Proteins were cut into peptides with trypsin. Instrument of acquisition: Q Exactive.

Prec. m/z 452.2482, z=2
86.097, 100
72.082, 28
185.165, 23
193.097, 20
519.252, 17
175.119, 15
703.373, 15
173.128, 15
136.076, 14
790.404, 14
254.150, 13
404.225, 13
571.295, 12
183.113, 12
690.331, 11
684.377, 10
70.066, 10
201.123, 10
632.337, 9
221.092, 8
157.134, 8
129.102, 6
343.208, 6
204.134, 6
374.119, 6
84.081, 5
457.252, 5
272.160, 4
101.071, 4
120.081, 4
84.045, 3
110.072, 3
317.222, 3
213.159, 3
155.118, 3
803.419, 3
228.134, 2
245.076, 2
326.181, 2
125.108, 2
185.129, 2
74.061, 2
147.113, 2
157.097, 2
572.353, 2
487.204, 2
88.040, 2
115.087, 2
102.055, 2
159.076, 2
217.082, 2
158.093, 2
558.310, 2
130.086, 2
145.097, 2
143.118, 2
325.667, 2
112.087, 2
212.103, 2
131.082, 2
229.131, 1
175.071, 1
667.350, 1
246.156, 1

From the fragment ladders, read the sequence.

Precursor: m/z 452.2482; charge: 2+; neutral mass: 902.482 Da.

Series: y; read from: C-terminus; start: water plus a proton (19.018):
y1 175.119: +156.101 = R
y2 246.156: +71.037 = A
y4 404.225: +158.069 = a gap that fits A + S, or G + T (order open)
y5 519.252: +115.027 = D
y6 632.337: +113.085 = L/I
y7 703.373: +71.036 = A
y8 790.404: +87.031 = S
Mass difference, last y ion to MH+: 113.09 = L/I

b ions read from the N-terminal end; the starting point is a proton (1.007):
b2 201.123: +200.116 = a gap that fits L/I + S, or T + V (order open)
b3 272.160: +71.037 = A

Together the steps give LSALD[158.069 Da]AR, with each open stretch written as its mass. Any L could be I.

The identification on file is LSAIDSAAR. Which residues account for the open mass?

SA weighs 158.069, for the gap of 158.069.
The whole peptide comes to 902.482 Da, against 902.482 measured.

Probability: 99%
Fragment annotation: 86.097 imm(L/I) | 88.040 imm(D) | 112.087 imm(R-NH3) | 131.082 int(SA-CO) | 157.134 int(AI-CO) | 158.093 y1-NH3 | 159.076 int(SA) | 173.128 a2 | 175.119 y1 | 183.113 b2-H2O | 185.129 int(AI) | 201.123 b2 | 229.131 y2-NH3 | 246.156 y2 | 254.150 b3-H2O | 272.160 b3 | 404.225 y4 | 519.252 y5 | 632.337 y6 | 703.373 y7 | 790.404 y8
Looks chimeric with: GYLNNPAR, charge 2, m/z 452.74; its peaks: 221.092 b2 | 343.208 y3 | 457.252 y4 | 571.295 y5 | 684.377 y6